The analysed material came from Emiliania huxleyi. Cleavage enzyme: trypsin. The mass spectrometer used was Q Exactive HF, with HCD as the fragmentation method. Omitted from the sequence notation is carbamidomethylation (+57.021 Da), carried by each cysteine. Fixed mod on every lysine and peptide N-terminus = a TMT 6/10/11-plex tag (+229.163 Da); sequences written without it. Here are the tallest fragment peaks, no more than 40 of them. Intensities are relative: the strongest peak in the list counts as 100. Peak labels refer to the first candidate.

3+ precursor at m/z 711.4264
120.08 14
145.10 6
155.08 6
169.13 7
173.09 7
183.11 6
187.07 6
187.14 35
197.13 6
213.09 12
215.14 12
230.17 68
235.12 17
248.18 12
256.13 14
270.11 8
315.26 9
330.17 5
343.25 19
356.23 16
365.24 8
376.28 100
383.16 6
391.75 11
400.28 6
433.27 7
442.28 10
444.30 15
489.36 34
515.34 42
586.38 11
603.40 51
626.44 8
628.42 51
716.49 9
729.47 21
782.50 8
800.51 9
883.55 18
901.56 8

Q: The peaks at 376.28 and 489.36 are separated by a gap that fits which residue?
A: The distance between the peaks is 113.08, which fits the residue mass of leucine or isoleucine (L/I), 113.08.

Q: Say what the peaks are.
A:
y1 +K	376.28
y2 +L	489.36
y3 +N	603.40
y4 +I	716.49
b1 +L	343.25
b2 +T	444.30
b3 +A	515.34
b4 +L	628.42
b5 +T	729.47
b6 +A	800.51
b7 +T	901.56
y3-17	586.38
b6-18	782.50
b7-18	883.55
a1	315.26
int(TA-28)	145.10
int(TA-18)	155.08
int(TA)	173.09
int(GE)	187.07
int(LT-28)	187.14
int(LT-18)	197.13
int(LT)	215.14
int(TLD)	330.17
intact tag	230.17

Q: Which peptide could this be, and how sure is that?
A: LTALTATLDGETINLK [99%]

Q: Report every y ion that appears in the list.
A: y1, y2, y3 and y4.

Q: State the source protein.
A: Delta CA (EMIHUDRAFT_436031, R1EGY0), residues 92 to 107; number of other genes with the same peptide: 1.

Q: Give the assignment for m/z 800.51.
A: What appears at m/z 800.51 is b6, namely the first 6 residues (LTALTA), charge 1+.

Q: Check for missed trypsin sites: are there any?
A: Zero.